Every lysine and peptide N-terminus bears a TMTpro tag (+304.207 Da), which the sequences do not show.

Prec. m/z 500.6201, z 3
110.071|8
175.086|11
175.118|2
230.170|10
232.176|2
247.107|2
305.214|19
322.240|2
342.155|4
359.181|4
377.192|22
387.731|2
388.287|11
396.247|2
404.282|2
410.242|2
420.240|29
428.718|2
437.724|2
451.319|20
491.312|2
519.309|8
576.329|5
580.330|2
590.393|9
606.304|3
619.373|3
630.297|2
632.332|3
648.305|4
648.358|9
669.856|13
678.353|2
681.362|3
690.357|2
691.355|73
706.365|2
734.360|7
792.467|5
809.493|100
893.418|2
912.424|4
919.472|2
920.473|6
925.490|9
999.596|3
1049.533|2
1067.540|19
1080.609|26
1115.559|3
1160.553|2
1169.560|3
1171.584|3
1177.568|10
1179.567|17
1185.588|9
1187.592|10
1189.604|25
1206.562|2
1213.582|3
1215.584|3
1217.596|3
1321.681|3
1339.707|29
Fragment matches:
m/z 305.214: cleaved tag
m/z 359.181: int W(ox)R
m/z 420.240: b1
m/z 451.319: y1
m/z 491.312: a2
m/z 519.309: b2
m/z 576.329: b3
m/z 590.393: y2-NH3
m/z 691.355: b4
m/z 792.467: y3-NH3
m/z 809.493: y3
m/z 1049.533: b6
m/z 1080.609: y6
Top candidate: DVGDW(ox)RK 75% / anything else 25%

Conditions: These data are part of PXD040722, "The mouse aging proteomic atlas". Sample organism: Mus musculus. Recorded for this sample: strain: C57BL/6J; genotype: wild type; mixed in run: ages 6, 15, 24 and 30 months. Protein cleavage by trypsin. Spectra from Orbitrap Fusion Lumos.